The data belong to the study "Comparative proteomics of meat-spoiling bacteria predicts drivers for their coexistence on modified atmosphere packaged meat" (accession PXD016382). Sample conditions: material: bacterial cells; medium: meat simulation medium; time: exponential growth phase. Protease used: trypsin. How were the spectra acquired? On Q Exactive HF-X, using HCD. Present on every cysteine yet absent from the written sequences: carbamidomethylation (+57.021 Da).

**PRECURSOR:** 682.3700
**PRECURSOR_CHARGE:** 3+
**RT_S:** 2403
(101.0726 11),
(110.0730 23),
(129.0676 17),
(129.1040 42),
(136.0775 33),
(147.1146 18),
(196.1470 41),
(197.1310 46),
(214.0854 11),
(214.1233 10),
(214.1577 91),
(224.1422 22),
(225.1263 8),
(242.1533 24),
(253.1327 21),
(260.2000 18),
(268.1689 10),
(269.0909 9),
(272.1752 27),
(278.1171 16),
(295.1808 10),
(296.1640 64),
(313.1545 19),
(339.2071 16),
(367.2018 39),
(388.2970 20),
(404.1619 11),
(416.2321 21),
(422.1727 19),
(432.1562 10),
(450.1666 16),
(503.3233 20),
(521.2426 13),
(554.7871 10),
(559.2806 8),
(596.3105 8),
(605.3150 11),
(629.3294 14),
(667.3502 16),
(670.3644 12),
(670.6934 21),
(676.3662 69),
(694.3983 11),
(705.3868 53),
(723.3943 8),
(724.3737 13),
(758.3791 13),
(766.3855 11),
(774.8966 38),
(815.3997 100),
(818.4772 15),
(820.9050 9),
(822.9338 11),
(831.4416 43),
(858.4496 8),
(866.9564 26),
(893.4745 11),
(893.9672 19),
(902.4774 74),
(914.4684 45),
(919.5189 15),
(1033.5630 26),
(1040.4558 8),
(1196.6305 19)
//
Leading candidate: QIAALTNHYNTISDDKLK, very high, 99%
Formula: C89H145N25O30 | Mass error: +14.3 ppm | Intensity explained: 64% | Observed mass: 2044.088 Da
Ion assignments:
- a1, 101.0726
- Imm-H, 110.0730
- y1-H2O, 129.1040
- Imm-Y, 136.0775
- y1, 147.1146
- a2, 214.1577
- b2-H2O, 224.1422
- b2-NH3, 225.1263
- b2, 242.1533
- y2, 260.2000
- int YN, 278.1171
- b3-H2O, 295.1808
- b3-NH3, 296.1640
- b4-NH3, 367.2018
- y3, 388.2970
- b8-H2O(2+), 416.2321
- y4, 503.3233
- b10-H2O(2+), 554.7871
- b11-H2O(2+), 605.3150
- y11(2+), 667.3502
- prec-H2O(3+), 676.3662
- b7-H2O, 694.3983
- y6, 705.3868
- y12(2+), 724.3737
- y13-NH3(2+), 766.3855
- y13(2+), 774.8966
- y7, 818.4772
- y14(2+), 831.4416
- y15-NH3(2+), 858.4496
- y15(2+), 866.9564
- y16-H2O(2+), 893.4745
- y16-NH3(2+), 893.9672
- y16(2+), 902.4774
- y8, 919.5189
- y9, 1033.5630
- y10, 1196.6305